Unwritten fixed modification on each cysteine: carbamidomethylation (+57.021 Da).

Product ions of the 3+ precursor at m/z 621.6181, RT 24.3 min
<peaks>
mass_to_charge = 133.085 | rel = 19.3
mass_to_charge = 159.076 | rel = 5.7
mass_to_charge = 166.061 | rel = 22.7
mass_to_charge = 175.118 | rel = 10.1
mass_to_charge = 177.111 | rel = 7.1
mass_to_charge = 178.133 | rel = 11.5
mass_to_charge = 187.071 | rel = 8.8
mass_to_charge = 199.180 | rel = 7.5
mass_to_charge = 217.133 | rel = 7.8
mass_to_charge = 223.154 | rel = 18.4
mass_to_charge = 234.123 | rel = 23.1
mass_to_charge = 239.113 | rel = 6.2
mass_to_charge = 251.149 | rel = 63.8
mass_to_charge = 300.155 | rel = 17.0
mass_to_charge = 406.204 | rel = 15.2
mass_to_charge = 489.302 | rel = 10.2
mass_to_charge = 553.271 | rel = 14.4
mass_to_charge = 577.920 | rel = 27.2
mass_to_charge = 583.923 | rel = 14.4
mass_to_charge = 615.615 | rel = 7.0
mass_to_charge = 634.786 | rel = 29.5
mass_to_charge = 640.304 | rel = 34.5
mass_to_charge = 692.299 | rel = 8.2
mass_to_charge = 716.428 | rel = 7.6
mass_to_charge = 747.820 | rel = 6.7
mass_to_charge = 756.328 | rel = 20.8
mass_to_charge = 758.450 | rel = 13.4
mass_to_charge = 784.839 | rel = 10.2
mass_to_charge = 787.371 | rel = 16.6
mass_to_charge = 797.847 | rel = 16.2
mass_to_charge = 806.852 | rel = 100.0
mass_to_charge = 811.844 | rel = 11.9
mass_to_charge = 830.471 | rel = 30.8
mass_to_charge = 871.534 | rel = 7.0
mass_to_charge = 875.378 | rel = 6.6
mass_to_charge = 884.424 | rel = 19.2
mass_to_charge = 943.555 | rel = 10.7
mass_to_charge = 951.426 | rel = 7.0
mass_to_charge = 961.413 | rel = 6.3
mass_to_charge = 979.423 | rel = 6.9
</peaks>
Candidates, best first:
1. LHTQDQFSPFSFSSGR plus a sodium ion in place of a proton (+21.982 Da), site not determined	90%
Protein: Methylcrotonoyl-CoA carboxylase subunit alpha, mitochondrial (Mccc1, Q99MR8) | Residues: 524-539 | Observed mass: 1861.832 Da
Explained peaks:
175.118 → y1
406.204 → y4
553.271 → y5
640.304 → y6
787.371 → y7
884.424 → y8
692.299 → y12²⁺
756.328 → y13²⁺
806.852 → y14²⁺
875.378 → y15²⁺
583.923 → y15³⁺
251.149 → b2
979.423 → b8
747.820 → y13-NH3²⁺
797.847 → y14-H2O²⁺
961.413 → b8-H2O
223.154 → a2
951.426 → a8
615.615 → p-H2O³⁺
239.113 → internal HT

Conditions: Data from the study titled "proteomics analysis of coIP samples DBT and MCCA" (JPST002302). The sample under study is from Mus musculus. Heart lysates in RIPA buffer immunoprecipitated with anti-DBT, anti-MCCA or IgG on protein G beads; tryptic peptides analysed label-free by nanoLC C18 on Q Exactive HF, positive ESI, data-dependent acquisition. The sample: treatment: anti-MCCA antibody pull-down. Digestion: trypsin. These are HCD spectra.